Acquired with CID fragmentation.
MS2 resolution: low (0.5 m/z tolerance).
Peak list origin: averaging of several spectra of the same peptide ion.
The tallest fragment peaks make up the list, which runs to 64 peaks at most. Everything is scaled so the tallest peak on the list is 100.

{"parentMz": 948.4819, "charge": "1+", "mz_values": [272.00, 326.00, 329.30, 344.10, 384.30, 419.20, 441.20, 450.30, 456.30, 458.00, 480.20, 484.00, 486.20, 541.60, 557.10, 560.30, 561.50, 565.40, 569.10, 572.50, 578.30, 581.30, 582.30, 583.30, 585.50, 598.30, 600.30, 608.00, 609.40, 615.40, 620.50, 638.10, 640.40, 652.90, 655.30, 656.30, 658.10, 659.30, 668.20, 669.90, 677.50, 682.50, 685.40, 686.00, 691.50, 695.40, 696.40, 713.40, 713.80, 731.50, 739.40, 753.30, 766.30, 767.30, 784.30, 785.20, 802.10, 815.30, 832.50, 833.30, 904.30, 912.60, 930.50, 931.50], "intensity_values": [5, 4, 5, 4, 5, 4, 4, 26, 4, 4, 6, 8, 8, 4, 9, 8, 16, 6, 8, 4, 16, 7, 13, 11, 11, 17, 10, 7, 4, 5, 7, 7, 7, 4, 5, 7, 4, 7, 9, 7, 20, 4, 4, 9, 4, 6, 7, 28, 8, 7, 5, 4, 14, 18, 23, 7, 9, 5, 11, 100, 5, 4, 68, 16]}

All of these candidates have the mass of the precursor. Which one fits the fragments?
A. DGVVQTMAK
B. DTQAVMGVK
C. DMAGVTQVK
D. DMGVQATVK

Candidate A, DGVVQTMAK.

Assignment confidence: 99%
What each peak is: {"y(8)": 833.30, "precursor-H2O": 930.50, "b(7)-H2O": 713.40, "y(4)": 450.30, "b(8)-H2O": 784.30, "y(6)": 677.50, "y(5)": 578.30, "b(6)-H2O": 582.30, "b(6)": 600.30, "y(5)-H2O": 560.30, "b(8)-H2O+i": 785.20}